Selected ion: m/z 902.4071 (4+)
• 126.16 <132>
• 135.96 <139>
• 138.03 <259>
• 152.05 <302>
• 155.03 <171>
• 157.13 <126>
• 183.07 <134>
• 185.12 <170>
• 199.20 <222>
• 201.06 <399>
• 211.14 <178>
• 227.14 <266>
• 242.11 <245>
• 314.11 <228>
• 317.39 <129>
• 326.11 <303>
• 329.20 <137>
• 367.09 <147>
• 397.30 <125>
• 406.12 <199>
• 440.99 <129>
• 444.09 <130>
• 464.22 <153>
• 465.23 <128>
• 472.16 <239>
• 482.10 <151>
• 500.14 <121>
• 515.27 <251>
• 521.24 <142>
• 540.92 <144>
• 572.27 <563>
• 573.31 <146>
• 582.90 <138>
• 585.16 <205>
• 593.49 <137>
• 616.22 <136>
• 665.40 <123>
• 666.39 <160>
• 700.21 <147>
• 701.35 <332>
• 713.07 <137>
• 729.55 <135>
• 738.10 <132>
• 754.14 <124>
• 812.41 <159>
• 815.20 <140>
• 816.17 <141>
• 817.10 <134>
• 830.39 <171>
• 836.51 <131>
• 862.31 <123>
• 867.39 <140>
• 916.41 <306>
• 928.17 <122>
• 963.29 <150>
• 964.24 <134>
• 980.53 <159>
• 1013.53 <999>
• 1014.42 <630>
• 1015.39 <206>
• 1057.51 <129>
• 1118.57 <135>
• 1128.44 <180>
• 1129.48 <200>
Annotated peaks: no ion series assigned
Proposed peptide: not identified
Neutral mass: 3605.599 Da

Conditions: Sample from Mus musculus. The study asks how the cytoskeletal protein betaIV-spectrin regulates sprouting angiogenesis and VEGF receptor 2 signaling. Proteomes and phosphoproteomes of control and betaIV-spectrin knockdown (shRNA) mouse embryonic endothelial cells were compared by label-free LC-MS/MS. Conditions of this sample: material: endothelial cells; extract: phosphopeptide enrichment, Fe-NTA. The spectra were recorded on Orbitrap Fusion Lumos. Low-resolution MS/MS; allow 0.5 m/z on fragment masses.